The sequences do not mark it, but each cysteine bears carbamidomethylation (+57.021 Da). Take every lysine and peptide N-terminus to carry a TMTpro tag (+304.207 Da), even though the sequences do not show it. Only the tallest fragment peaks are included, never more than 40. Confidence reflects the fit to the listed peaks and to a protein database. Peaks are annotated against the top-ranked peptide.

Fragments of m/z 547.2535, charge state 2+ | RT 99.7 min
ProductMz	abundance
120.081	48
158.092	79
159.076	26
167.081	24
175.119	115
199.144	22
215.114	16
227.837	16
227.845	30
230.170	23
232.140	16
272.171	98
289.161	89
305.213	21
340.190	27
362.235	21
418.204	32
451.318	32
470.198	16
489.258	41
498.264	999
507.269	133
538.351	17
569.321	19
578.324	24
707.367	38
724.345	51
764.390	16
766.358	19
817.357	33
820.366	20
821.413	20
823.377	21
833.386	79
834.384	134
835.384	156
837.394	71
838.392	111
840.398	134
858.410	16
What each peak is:
y1	175.12
y2	232.14
y3	289.16
y4	418.20
b1	362.24
y1-NH3	158.09
y2-NH3	215.11
b3-H3PO4	578.32
b4-H3PO4	707.37
b5-H3PO4	764.39
b6-H3PO4	821.41
prec-H3PO4 2+	498.26
F immonium	120.08
tag ion	305.21
First choice: GFS[Phospho]EGGR - 99%
Elemental formula: C37[13C]7H70N11[15N]2O17P; Intensity explained: 53%

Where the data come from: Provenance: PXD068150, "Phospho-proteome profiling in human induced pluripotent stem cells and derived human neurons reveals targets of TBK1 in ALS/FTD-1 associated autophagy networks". The sample under study is from Homo sapiens. Proteolytic enzyme: trypsin. Ion dissociation was performed by HCD.